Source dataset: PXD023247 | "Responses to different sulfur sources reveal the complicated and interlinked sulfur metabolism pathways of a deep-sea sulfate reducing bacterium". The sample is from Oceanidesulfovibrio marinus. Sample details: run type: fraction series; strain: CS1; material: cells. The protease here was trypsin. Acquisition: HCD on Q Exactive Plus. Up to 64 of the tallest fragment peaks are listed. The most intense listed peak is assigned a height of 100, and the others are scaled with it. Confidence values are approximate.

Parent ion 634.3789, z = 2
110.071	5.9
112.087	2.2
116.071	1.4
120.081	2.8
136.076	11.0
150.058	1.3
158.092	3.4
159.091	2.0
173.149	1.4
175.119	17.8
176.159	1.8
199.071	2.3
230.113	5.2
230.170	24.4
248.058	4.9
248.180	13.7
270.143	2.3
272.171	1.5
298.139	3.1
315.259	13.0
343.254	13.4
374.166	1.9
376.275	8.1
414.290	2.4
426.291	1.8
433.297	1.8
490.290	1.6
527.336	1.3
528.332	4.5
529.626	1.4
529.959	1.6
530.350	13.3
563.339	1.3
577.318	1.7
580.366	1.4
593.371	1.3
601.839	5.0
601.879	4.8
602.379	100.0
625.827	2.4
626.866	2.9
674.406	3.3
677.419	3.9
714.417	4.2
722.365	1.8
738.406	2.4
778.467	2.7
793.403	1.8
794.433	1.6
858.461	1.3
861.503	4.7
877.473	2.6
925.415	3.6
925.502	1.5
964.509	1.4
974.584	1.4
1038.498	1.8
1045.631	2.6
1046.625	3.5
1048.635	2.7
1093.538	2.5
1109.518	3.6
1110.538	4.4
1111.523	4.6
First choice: [TMT6plex]-IM[Oxidation]TFPGK[TMT6plex]
Conf.: almost certain
Bonds covered: 6 of 6
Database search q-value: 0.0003
Organism: Oceanidesulfovibrio marinus
Measured neutral mass: 1266.743 Da
Residues whose order the peaks leave open: none
Peak assignments: immonium F 120.081, whole tag 230.170, a1 315.259, b1 343.254, y1 376.275, b2-CH4SO 426.291, y2 433.297, b2 490.290, b3-CH4SO 527.336, y3 530.350, a3 563.339, prec-CH4SO 2+ 602.379, b4-CH4SO 674.406, y4 677.419, b4 738.406, y5 778.467, y6-CH4SO 861.503, y6 925.502